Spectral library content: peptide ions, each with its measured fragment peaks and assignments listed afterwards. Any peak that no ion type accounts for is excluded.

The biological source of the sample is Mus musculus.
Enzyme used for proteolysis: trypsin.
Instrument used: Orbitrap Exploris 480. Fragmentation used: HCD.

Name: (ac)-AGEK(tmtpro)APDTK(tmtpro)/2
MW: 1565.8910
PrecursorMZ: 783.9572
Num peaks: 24
187.072 29 internal-GE
305.214 241 intact tag
451.321 175 y1
504.348 39 internal-K(tmtpro)A
534.357 28 y2-H2O
552.369 540 y2
562.354 23 internal-EK(tmtpro)
619.376 34 internal-GEK(tmtpro)
634.398 68 y6^2
667.398 59 y3
690.413 61 y7-NH3^2
704.429 174 a4
714.413 21 b4-H2O
716.430 36 internal-K(tmtpro)APD
727.432 90 y8^2
732.424 728 b4
746.438 54 y4-H2O
764.450 999 y4
774.950 52 precursor-H2O^2
775.467 151 a5
803.461 637 b5
835.487 287 y5
1015.542 290 b7
1116.590 54 b8
Estimated probability: 0.99

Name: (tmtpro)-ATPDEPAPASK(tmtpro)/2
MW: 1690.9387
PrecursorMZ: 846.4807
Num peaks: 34
169.098 48 internal-PA
213.088 39 internal-PD
256.130 27 internal-PAS
305.214 170 intact tag
314.135 34 internal-TPD
342.130 114 internal-PDE
348.257 133 a1
376.252 543 b1
439.183 41 internal-PDEP
443.179 38 internal-TPDE
449.305 85 a2
451.321 269 y1
459.289 41 b2-H2O
477.300 567 b2
510.221 55 internal-PDEPA
538.354 240 y2
609.391 53 y3
671.371 29 b4-H2O
688.434 32 y4-H2O
689.382 380 b4
706.445 999 y4
777.482 94 y5
790.430 83 a5
818.425 296 b5
837.475 34 precursor-H2O^2
874.536 450 y6
915.479 50 b6
958.520 73 a7
985.567 153 y7-H2O
986.516 171 b7
1003.578 104 y7
1154.606 28 b9
1215.659 206 y9
1316.705 42 y10
Estimated probability: 0.99

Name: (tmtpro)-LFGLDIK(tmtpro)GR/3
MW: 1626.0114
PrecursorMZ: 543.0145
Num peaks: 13
112.088 107 imm(R-NH3)
120.081 999 imm(F)
158.093 108 y1-NH3
175.120 496 y1
305.215 388 intact tag
389.268 288 y4^2
390.305 99 a1
418.299 291 b1
622.391 95 b3
777.532 79 y4
850.503 249 b5
1062.662 156 y7
1209.734 129 y8
Estimated probability: 0.98

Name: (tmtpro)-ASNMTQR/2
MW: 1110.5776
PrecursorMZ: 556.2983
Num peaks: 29
101.071 83 imm(Q)
104.054 203 imm(M)
112.087 177 imm(R-NH3)
158.093 196 y1-NH3
175.119 999 y1
268.141 101 y4^2
286.151 240 y2-NH3
303.178 193 y2
305.214 119 intact tag
333.123 82 internal-SNM
348.257 34 a1
376.252 195 b1
387.199 140 y3-NH3
404.226 145 y3
434.171 65 internal-SNMT
445.275 32 b2-H2O
463.284 108 b2
518.240 37 y4-NH3
535.268 135 y4
547.294 37 precursor-H2O^2
549.333 71 a3
577.328 863 b3
632.284 140 y5-NH3
649.310 34 y5
680.374 105 a4
708.370 345 b4
736.343 140 y6
791.408 126 b5-H2O
809.416 156 b5
Estimated probability: 0.99

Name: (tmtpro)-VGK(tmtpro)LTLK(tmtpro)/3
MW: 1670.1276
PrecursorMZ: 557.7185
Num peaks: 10
305.215 993 intact tag
376.288 350 a1
404.283 614 b1
451.321 999 y1
461.305 178 b2
554.375 217 b5^2
564.406 346 y2
634.436 200 y6^2
665.454 409 y3
778.537 256 y4
Estimated probability: 0.90
Close rivals: (tmtpro)-VGIK(tmtpro)TIK(tmtpro) (0.10)